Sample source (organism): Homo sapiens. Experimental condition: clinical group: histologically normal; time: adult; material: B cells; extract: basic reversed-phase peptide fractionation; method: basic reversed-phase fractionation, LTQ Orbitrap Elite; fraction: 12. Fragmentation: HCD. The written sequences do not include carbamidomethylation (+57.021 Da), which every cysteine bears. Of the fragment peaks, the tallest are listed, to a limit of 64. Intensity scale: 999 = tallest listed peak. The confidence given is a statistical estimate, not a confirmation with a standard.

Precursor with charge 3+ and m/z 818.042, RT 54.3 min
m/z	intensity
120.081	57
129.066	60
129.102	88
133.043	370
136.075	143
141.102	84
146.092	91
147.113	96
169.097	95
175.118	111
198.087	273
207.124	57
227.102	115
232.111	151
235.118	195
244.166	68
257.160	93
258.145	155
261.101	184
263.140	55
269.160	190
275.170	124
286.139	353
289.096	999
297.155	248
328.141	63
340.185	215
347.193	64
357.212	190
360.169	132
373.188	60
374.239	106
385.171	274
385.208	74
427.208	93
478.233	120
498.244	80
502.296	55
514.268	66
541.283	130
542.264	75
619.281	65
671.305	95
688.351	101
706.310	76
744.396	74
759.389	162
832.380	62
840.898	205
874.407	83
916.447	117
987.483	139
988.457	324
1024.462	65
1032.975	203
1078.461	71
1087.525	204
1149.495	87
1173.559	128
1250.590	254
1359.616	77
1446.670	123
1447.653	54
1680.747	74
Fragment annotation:
147.113 y1+
275.170 y2+
374.239 y3+
502.296 y4+
744.396 y6+
916.447 y8+
987.483 y9+
1173.559 y10+
1446.670 y12+
840.898 y14++
1032.975 y18++
129.066 b2+
289.096 b3+
129.102 y1-H2O+
257.160 y2-H2O+
258.145 y2-NH3+
357.212 y3-NH3+
832.380 y14-NH3++
1024.462 y18-NH3++
261.101 a3+
385.171 internal-PATD
619.281 internal-PATDPH
133.043 imm(C(cam))
Proposed peptides:
  AGCVPATDPHSWWAGDNQQVQK: near certain, 99%
Formula: C106H154N32O34S; Calculated monoisotopic mass: 2451.1026 Da; From protein: Coronin-7 (CORO7, P57737); Species: Homo sapiens; Measured neutral mass: 2451.104 Da; Stretches of unproven order: A1-G2, P5-D8, P9-H10, S11-W12, G15-D16, N17-Q18